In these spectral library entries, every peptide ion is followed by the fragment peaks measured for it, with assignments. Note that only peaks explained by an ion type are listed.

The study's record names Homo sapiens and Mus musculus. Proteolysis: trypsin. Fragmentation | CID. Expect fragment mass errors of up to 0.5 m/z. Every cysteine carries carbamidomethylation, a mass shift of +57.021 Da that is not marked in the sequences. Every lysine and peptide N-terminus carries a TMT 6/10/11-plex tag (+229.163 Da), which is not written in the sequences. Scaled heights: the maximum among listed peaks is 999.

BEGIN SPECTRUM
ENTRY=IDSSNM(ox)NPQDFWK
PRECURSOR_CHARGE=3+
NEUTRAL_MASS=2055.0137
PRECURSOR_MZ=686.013
376.39 | 714 <y1>; 377.37 | 65 <y1+i>;
504.41 | 94 <b7²⁺>; 516.24 | 68 <y6-H2O²⁺>;
525.50 | 718 <y6²⁺>; 562.35 | 999 <y2>;
563.33 | 268 <y2+i>; 582.54 | 67 <y7²⁺>;
616.86 | 115 <b9²⁺>; 656.13 | 72 <y8²⁺>;
674.56 | 947 <b10²⁺>; 709.44 | 281 <y3>;
710.47 | 138 <y3+i>; 746.37 | 61 <b5>;
747.82 | 727 <b11²⁺>; 824.47 | 154 <y4>;
832.37 | 168 <b12-H2O²⁺ or b12-NH3²⁺>; 841.16 | 996 <b12²⁺>;
893.40 | 67 <b6>; 1007.38 | 406 <b7>;
1008.41 | 297 <b7+i>
END SPECTRUM
Estimated confidence: almost certain